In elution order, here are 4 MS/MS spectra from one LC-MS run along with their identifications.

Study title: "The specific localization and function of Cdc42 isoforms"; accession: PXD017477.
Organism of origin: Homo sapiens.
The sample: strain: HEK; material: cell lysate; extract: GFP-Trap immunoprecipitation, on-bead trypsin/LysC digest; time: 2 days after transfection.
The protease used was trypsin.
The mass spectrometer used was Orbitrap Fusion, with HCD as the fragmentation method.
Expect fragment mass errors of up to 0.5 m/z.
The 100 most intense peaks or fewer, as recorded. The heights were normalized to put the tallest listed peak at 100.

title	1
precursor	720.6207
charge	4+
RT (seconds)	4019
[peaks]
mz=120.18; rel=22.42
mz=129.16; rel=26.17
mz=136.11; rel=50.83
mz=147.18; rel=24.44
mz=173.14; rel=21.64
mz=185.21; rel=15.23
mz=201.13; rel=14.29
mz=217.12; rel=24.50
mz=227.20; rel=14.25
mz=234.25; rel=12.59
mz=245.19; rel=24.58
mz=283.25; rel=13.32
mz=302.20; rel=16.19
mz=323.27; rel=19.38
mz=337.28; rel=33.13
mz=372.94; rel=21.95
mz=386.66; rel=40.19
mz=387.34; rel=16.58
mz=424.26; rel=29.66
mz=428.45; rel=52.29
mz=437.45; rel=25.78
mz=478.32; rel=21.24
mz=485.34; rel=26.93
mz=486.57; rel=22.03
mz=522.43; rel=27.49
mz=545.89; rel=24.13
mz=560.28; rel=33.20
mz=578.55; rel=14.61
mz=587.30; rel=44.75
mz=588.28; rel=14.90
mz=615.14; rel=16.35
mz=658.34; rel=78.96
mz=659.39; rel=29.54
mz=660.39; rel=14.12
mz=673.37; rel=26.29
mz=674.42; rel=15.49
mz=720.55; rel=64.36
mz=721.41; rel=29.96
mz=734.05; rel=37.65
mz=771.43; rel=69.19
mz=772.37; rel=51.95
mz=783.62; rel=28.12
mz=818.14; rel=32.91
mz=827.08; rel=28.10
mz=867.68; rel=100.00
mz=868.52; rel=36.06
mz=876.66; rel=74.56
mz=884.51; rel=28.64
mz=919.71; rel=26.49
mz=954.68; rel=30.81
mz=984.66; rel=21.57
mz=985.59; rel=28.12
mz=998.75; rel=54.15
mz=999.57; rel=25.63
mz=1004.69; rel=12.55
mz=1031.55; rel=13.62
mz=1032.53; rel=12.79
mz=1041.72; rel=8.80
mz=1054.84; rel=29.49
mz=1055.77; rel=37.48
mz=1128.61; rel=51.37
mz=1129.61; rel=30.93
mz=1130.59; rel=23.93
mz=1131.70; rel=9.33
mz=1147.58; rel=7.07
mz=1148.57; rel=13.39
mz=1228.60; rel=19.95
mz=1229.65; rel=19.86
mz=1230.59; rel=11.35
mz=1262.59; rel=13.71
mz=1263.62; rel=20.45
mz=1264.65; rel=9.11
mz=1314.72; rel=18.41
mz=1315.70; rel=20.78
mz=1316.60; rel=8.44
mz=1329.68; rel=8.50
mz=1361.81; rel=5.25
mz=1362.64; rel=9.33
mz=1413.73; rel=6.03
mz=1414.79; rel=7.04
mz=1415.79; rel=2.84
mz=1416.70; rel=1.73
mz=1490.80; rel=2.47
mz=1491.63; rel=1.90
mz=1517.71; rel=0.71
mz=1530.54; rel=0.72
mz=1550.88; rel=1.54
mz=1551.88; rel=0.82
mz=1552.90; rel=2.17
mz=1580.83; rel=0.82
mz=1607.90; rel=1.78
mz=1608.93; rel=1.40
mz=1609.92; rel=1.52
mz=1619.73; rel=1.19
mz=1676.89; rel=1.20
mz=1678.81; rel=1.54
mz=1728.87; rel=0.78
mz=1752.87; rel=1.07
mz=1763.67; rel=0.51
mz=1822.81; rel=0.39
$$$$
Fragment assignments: 147.18 (y1 +K), 234.25 (y2 +S), 424.26 (y4 +CS), 587.30 (y5 +Y), 658.34 (y6 +A), 771.43 (y7 +L), 884.51 (y8 +L), 1031.55 (y9 +F), 1128.61 (y10 +P), 1314.72 (y12 +SV), 1413.73 (y13 +V), 1550.88 (y14 +H), 1607.90 (y15 +G), 954.68 (y19(2+)), 1054.84 (y21(2+) +TV), 560.28 (b5), 673.37 (b6 +I), 337.28 (b6(2+)), 437.45 (b8(2+) +VT), 522.43 (b10(2+) +VA), 1329.68 (b14), 734.05 (b15(2+) +H), 783.62 (b16(2+) +V), 827.08 (b17(2+) +S), 876.66 (b18(2+) +V), 998.75 (b20(2+) +PF), 1147.58 (b23(2+) +LLA), 1228.60 (b24(2+) +Y), 129.16 (y1-18), 217.12 (y2-17), 818.14 (b17-18(2+)), 867.68 (b18-18(2+)), 201.13 (a2), 386.66 (b7(2+) or y7(2+)), 120.18 (immonium F), 136.11 (immonium Y), 588.28 (y5 iso1), 659.39 (y6 iso1), 1129.61 (y10 iso1), 1551.88 (y14 iso1), 1608.93 (y15 iso1)
Proposed peptide: NNHGHIVTVASAAGHVSVPFLLAYCSSK - highly likely, 90%

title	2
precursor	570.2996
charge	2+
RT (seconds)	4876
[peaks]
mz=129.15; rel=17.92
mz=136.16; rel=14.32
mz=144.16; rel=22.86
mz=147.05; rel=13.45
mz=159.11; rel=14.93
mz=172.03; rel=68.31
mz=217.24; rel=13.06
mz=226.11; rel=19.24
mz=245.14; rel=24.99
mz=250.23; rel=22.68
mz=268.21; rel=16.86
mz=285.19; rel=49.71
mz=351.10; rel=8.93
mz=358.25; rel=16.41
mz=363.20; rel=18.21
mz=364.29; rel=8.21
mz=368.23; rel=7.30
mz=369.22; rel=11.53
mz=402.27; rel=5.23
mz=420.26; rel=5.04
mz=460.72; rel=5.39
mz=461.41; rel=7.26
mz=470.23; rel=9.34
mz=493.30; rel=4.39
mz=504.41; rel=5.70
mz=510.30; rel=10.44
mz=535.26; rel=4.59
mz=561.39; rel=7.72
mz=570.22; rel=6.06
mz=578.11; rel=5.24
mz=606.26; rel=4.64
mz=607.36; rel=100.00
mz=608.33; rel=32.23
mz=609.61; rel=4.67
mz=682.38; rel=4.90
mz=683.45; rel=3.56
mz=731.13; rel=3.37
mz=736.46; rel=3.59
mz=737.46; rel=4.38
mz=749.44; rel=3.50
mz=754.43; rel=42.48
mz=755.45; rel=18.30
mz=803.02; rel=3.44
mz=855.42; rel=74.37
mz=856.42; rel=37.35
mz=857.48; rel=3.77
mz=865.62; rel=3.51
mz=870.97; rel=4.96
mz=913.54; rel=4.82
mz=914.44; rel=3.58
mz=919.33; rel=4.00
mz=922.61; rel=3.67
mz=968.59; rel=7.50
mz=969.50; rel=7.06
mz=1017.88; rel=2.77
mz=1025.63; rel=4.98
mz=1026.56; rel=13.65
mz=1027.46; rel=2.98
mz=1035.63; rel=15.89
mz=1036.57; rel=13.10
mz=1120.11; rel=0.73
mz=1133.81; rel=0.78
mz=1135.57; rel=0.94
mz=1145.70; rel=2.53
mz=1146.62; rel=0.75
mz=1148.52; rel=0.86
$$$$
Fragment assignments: 147.05 (y1 +K), 250.23 (y2 +C), 363.20 (y3 +I), 510.30 (y4 +F), 607.36 (y5 +P), 754.43 (y6 +F), 855.42 (y7 +T), 968.59 (y8 +L), 1025.63 (y9 +G), 172.03 (b2 +NG), 285.19 (b3 +L), 129.15 (y1-18), 493.30 (y4-17), 736.46 (y6-18), 737.46 (y6-17), 268.21 (b3-17), 368.23 (b4-18), 369.22 (b4-17), 144.16 (a2), 358.25 (a4), 749.44 (a7), 561.39 (prec-18(2+)), 608.33 (y5 iso1), 755.45 (y6 iso1), 856.42 (y7 iso1)
Proposed peptide: NGLTFPFICK - highly likely, 90%

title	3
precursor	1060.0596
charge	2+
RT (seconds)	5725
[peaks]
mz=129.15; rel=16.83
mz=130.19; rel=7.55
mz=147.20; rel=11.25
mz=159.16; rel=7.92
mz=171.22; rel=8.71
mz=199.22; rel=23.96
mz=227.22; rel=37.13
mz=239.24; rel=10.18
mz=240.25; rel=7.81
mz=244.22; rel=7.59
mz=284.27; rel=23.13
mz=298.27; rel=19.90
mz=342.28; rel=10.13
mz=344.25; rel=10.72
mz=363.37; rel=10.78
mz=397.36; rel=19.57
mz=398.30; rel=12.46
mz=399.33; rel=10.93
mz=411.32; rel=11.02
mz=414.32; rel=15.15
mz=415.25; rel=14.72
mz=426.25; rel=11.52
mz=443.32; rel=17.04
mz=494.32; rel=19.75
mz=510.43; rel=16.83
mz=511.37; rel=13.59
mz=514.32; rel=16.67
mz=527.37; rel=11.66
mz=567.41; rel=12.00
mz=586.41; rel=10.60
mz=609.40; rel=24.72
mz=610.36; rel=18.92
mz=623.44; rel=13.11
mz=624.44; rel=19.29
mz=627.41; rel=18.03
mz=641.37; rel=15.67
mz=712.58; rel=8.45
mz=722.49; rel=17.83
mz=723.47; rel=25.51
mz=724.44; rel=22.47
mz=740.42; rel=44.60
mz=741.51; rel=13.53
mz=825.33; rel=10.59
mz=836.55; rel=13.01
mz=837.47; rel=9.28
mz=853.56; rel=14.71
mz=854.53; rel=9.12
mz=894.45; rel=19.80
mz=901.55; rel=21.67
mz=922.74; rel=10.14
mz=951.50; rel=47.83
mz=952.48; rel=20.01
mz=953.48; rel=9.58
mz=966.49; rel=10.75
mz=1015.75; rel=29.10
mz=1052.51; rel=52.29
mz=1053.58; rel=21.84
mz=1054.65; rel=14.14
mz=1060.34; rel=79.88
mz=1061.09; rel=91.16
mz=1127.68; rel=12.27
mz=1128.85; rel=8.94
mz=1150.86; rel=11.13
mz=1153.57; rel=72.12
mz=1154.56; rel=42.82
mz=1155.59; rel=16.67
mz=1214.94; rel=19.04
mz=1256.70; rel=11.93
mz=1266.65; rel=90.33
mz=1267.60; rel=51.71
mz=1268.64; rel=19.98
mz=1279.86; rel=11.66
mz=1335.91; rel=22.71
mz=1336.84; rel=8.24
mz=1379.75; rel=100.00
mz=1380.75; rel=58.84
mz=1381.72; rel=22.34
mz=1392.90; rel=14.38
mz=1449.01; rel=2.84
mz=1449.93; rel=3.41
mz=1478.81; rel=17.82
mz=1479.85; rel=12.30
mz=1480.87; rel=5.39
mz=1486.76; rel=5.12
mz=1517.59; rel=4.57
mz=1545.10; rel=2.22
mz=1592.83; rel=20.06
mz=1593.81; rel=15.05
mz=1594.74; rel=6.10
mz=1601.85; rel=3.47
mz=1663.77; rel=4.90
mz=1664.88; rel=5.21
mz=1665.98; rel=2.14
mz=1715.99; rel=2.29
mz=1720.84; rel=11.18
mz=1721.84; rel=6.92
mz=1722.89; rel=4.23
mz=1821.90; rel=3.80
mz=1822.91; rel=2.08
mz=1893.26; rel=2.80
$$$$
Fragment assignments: 147.20 (y1 +K), 363.37 (y3 +CL), 494.32 (y4 +M), 609.40 (y5 +D), 837.47 (y7 +ID), 894.45 (y8 +G), 951.50 (y9 +G), 1052.51 (y10 +T), 1153.57 (y11 +T), 1266.65 (y12 +L), 1379.75 (y13 +I), 1478.81 (y14 +V), 1592.83 (y15 +N), 1663.77 (y16 +A), 1720.84 (y17 +G), 1821.90 (y18 +T), 227.22 (b2 +IL), 298.27 (b3 +A), 399.33 (b4 +T), 527.37 (b6 +GA), 641.37 (b7 +N), 740.42 (b8 +V), 853.56 (b9 +I), 129.15 (y1-18), 623.44 (b7-18), 624.44 (b7-17), 722.49 (b8-18), 723.47 (b8-17), 836.55 (b9-17), 199.22 (a2), 741.51 (b8 iso1), 854.53 (b9 iso1), 952.48 (y9 iso1), 1053.58 (y10 iso1), 1154.56 (y11 iso1), 1267.60 (y12 iso1), 1380.75 (y13 iso1), 1479.85 (y14 iso1), 1593.81 (y15 iso1), 1664.88 (y16 iso1), 1721.84 (y17 iso1), 1822.91 (y18 iso1)
Proposed peptide: ILATGANVILTTGGIDDMCLK - highly likely, 90%

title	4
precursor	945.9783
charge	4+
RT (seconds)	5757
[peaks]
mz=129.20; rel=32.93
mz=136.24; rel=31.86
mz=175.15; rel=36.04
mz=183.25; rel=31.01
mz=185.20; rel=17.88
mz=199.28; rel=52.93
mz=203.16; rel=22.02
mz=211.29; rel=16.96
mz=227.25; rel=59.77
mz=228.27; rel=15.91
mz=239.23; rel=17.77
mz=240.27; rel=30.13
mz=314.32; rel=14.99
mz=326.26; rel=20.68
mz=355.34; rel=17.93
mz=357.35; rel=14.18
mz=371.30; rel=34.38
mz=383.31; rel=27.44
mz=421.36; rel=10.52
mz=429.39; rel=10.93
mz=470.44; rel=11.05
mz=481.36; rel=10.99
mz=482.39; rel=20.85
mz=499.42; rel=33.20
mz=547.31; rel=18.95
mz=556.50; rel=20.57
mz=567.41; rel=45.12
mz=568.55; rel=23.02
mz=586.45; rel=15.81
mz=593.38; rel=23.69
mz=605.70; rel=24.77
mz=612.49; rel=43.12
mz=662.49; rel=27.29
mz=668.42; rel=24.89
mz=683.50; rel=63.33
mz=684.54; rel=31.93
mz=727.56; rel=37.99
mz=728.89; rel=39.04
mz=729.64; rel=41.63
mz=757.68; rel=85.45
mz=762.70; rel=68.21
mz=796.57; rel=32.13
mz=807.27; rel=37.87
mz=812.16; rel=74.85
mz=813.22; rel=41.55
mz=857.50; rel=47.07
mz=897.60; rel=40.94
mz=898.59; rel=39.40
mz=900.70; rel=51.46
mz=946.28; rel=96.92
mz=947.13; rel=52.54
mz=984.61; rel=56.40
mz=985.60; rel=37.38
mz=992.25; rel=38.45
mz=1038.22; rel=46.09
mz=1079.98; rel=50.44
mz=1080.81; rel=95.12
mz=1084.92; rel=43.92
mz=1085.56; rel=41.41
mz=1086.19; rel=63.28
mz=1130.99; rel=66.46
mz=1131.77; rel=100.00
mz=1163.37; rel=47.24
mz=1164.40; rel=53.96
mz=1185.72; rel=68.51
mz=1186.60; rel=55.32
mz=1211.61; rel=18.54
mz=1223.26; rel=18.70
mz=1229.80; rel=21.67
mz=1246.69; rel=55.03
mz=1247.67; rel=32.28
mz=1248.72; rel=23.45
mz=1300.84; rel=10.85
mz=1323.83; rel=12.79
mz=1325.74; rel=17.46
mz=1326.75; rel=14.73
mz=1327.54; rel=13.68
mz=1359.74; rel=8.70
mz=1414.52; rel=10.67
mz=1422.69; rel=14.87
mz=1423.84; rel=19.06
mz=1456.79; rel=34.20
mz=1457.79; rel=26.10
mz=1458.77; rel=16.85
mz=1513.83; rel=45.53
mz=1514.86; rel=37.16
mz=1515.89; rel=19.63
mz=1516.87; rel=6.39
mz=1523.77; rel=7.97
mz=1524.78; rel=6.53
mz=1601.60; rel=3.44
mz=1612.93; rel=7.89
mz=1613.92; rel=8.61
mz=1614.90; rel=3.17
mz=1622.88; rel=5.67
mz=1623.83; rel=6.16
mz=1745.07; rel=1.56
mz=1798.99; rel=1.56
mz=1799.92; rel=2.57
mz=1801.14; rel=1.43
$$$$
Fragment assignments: 371.30 (y3 +HSK), 499.42 (y4 +Q), 612.49 (y5 +I), 683.50 (y6 +A), 796.57 (y7 +I), 897.60 (y8 +T), 984.61 (y9 +S), 1131.77 (y10 +F), 1246.69 (y11 +D), 1359.74 (y12 +I), 1456.79 (y13 +P), 1513.83 (y14 +G), 757.68 (y14(2+)), 1612.93 (y15 +V), 1798.99 (y17 +GE), 1079.98 (y21(2+)), 1229.80 (y24(2+) +EAV), 203.16 (b2 +MA), 567.41 (b5 +INH), 668.42 (b6 +T), 556.50 (b10(2+)), 1323.83 (b12 +VL), 662.49 (b12(2+)), 1523.77 (b14 +EA), 762.70 (b14(2+)), 1622.88 (b15 +V), 812.16 (b15(2+)), 992.25 (b19(2+)), 1084.92 (b21(2+) +GE), 1163.37 (b23(2+) +VG), 1325.74 (b26(2+) +PID), 129.20 (y1-18), 481.36 (y4-18), 482.39 (y4-17), 185.20 (b2-18), 175.15 (a2), 1211.61 (b24(2+) or y35-18(3+)), 684.54 (y6 iso1), 985.60 (y9 iso1), 1247.67 (y11 iso1), 1457.79 (y13 iso1), 1514.86 (y14 iso1), 1524.78 (b14 iso1), 1613.92 (y15 iso1), 1623.83 (b15 iso1)
Proposed peptide: MAINHTGEKEVLEAVGSCLGEVGPIDFSTIAIQHSK - highly likely, 90%